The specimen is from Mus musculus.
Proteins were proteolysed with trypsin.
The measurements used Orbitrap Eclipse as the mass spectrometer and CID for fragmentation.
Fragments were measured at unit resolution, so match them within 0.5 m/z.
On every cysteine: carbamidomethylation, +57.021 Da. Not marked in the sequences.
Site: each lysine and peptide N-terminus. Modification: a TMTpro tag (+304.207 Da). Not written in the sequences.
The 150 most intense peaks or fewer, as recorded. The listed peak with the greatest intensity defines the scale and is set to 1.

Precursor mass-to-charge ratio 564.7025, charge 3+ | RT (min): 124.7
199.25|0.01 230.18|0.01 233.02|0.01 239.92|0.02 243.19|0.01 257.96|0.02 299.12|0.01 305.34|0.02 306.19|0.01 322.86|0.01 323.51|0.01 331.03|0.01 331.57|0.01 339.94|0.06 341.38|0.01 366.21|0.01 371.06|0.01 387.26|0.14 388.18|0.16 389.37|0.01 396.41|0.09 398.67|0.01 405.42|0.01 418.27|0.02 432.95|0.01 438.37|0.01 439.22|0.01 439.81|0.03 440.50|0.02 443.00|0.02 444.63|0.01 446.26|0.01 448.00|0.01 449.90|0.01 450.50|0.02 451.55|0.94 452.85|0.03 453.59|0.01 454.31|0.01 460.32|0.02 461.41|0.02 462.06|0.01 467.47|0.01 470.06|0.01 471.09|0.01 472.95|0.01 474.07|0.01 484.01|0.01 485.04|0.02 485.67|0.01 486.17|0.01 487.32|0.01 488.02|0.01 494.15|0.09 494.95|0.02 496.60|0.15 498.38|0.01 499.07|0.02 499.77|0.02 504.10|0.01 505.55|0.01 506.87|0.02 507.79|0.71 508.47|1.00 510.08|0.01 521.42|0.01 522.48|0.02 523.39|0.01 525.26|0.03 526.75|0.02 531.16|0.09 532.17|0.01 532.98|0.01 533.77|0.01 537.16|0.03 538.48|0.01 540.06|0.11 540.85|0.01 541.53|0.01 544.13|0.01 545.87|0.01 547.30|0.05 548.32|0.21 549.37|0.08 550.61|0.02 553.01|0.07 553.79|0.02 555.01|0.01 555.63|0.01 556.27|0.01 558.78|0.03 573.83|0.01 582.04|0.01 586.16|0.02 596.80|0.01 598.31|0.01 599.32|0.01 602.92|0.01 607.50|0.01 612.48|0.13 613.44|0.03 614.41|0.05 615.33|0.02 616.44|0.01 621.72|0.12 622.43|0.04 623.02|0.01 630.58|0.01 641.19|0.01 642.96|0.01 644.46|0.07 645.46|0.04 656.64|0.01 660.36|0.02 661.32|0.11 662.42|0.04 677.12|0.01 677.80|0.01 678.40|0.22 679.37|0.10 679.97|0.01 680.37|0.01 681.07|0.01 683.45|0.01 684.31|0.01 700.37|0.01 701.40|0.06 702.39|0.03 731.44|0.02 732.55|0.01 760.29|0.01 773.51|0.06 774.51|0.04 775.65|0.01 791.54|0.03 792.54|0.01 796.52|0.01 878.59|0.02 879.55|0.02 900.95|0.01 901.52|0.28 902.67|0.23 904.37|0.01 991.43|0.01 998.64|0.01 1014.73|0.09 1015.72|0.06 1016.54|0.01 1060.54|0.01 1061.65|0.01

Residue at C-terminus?
Lysine, K.

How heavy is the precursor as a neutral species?
1691.086 Da, where the mass equals 3 times (m/z − 1.00728).

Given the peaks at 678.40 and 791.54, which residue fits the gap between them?
Measured gap 113.14 versus residue mass 113.08: a match to leucine or isoleucine (L/I).

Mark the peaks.
m/z 678.40: y3
m/z 339.94: y3++
m/z 791.54: y4
m/z 396.41: y4++
m/z 531.16: b2
m/z 644.46: b3
m/z 773.51: b4
m/z 387.26: b4++
m/z 901.52: b5
m/z 451.55: b5++
m/z 1014.73: b6
m/z 507.79: b6++
m/z 621.72: b8++
m/z 547.30: y2-H2O
m/z 548.32: y2-NH3
m/z 660.36: y3-H2O
m/z 661.32: y3-NH3
m/z 612.48: b8-H2O++
m/z 558.78: prec-H2O+++
m/z 532.17: b2 isotope
m/z 549.37: y2-NH3 isotope
m/z 662.42: y3-NH3 isotope
m/z 679.37: y3 isotope
m/z 792.54: y4 isotope
m/z 1015.72: b6 isotope

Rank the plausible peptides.
#1 LLLEQILNK (0.99)

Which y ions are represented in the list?
y3 and y4.

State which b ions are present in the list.
b2, b3, b4, b5, b6 and b8.

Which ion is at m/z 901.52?
Identity of m/z 901.52: b5 - the first 5 residues (LLLEQ), charge 1+.

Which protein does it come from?
Origin recognition complex subunit 5 (Orc5, Q9WUV0), residues 71 to 79.